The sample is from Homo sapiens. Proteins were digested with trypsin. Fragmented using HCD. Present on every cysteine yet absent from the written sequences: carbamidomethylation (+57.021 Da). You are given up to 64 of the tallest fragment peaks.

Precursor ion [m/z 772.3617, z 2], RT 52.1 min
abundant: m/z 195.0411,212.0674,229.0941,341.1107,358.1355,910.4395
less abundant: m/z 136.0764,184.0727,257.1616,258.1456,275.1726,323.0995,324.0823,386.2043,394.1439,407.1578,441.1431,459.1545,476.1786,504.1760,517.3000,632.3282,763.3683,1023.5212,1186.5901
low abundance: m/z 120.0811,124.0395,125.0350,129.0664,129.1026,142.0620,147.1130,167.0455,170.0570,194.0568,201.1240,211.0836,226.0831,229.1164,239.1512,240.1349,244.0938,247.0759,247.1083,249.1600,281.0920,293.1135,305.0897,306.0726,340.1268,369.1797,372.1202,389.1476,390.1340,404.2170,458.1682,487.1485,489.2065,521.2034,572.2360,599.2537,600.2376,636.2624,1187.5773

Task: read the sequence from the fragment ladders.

Taking the precursor at m/z 772.3617 with its charge of 2+, we get a neutral mass of 1542.709 Da.

Here is the y series, read from the C-terminus and starting from water plus a proton (19.018):
y1 147.1130: +128.0952 = K
y2 275.1726: +128.0596 = Q
y3 404.2170: +129.0444 = E
y4 517.3000: +113.0830 = L/I
y5 632.3282: +115.0282 = D
y6 763.3683: +131.0401 = M
y7 910.4395: +147.0712 = F
y8 1023.5212: +113.0817 = L/I
y9 1186.5901: +163.0689 = Y
From the final y ion to the whole peptide (MH+): 357.13 = a stretch that the mass alone does not identify

Reading from the N-terminal end, the b series starts at a proton (1.007):
b2 229.0941: +228.0868 = a gap consistent with M + P, or N + N
b3 358.1355: +129.0414 = E
b4 521.2034: +163.0679 = Y

Sequence with mass gaps: [228.0868 Da]EYLFMDLEQK. L = Leu or Ile.

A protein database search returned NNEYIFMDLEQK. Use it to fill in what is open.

228.0868 = NN (calculated 228.086)
The whole peptide comes to 1542.702 Da, against 1542.709 measured.

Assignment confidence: 0.99
Peak annotations: b2-17 = 212.0674; b2 = 229.0941; b3 = 358.1355; y7 = 910.4395; b3-17 = 341.1107; y8 = 1023.5212; y3-18 = 386.2043; y4 = 517.3000; y6 = 763.3683; y2-17 = 258.1456; imm. Y = 136.0764; y2 = 275.1726; y5 = 632.3282; y9 = 1186.5901; b4-17 = 504.1760; internal FMD = 394.1439; y2-18 = 257.1616; internal NEY = 407.1578; b4 = 521.2034; b3-18 = 340.1268; y1-18 = 129.1026; b2-18 = 211.0836; internal NEY-18 = 389.1476; y3 = 404.2170; internal NE = 244.0938; y1 = 147.1130; internal NE-18 = 226.0831; internal MDLE = 489.2065; internal EY = 293.1135; imm. F = 120.0811; internal MD = 247.0759